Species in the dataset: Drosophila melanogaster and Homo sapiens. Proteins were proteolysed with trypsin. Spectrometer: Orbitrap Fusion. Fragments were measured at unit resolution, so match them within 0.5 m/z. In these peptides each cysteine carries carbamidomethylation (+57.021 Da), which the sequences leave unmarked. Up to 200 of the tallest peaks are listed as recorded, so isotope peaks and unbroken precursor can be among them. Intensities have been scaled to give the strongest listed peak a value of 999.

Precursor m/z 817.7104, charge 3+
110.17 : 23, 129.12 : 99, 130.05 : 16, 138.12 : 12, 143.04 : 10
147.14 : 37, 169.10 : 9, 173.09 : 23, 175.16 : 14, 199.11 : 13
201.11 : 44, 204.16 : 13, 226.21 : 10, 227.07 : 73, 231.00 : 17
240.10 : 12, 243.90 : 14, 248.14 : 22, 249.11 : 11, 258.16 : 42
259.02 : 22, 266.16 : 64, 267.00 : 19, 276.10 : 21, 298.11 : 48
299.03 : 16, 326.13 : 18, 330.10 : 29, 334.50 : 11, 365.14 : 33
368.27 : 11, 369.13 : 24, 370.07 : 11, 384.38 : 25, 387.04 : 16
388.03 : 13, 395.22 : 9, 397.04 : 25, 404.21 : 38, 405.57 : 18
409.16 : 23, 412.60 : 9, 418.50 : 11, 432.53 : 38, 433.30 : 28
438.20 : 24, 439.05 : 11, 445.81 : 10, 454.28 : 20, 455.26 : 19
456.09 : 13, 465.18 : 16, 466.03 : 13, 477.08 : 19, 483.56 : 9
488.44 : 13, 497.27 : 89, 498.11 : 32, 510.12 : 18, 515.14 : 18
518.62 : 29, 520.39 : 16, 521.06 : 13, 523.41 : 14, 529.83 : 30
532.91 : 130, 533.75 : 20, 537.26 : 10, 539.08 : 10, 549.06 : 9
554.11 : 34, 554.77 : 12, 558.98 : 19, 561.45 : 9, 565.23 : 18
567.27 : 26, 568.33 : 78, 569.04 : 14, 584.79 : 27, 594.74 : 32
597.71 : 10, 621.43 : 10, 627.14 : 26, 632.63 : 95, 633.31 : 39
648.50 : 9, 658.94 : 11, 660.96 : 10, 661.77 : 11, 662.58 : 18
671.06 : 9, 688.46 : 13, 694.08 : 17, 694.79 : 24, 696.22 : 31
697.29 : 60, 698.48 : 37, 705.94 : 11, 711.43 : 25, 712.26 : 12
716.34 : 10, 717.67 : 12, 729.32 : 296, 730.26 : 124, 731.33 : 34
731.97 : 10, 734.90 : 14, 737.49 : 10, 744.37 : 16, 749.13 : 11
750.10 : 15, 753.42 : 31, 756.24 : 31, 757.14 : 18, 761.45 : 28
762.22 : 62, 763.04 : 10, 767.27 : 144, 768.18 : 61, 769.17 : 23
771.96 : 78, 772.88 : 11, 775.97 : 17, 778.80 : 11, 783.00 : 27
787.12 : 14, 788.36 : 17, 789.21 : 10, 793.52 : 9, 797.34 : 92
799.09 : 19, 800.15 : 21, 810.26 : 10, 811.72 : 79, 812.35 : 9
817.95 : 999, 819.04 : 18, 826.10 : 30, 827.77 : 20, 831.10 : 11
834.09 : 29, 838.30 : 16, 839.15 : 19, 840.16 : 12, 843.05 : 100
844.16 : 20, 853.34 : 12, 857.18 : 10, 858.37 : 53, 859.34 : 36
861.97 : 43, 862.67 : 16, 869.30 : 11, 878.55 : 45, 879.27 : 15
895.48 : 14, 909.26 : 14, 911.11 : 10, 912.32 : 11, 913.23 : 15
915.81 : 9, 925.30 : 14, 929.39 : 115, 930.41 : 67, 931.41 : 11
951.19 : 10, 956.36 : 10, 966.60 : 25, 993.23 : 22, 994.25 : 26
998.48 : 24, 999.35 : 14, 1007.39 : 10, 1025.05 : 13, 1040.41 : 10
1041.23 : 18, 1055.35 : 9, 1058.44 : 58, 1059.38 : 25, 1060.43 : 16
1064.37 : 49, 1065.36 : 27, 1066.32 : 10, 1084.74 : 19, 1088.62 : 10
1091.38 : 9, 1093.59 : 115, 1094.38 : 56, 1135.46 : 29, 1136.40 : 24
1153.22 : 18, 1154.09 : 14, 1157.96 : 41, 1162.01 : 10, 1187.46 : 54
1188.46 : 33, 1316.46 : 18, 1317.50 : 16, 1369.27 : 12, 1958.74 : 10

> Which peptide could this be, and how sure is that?
HKGDEEAPEAAEEEAEPVEKEK (very strong, 99%)

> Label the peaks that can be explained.
147.14	y(1)
276.10	y(2)
404.21	y(3)
729.32	y(6)
365.14	y(6)++
858.37	y(7)
929.39	y(8)
1058.44	y(9)
1187.46	y(10)
1316.46	y(11)
694.79	y(12)++
843.05	y(15)++
878.55	y(16)++
1007.39	y(18)++
1093.59	y(20)++
1157.96	y(21)++
771.96	y(21)+++
266.16	b(2)
438.20	b(4)
567.27	b(5)
696.22	b(6)
767.27	b(7)
384.38	b(7)++
432.53	b(8)++
497.27	b(9)++
1064.37	b(10)
532.91	b(10)++
1135.46	b(11)
568.33	b(11)++
632.63	b(12)++
697.29	b(13)++
762.22	b(14)++
797.34	b(15)++
861.97	b(16)++
129.12	y(1)-H2O
1040.41	y(9)-H2O
811.72	p-H2O+++
730.26	y(6) iso1
768.18	b(7) iso1
859.34	y(7) iso1
930.41	y(8) iso1
1059.38	y(9) iso1
1065.36	b(10) iso1
1136.40	b(11) iso1
1188.46	y(10) iso1
1317.50	y(11) iso1

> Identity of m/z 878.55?
That peak, m/z 878.55, is y(16)++: the last 16 residues (APEAAEEEAEPVEKEK), charge 2+.

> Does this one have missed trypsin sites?
2, after K2 and K20.

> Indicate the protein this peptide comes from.
H/ACA ribonucleoprotein complex subunit 4 (Nop60B, O44081, Drosophila melanogaster), residues 470 to 491 (other genes whose proteins hold it: 1).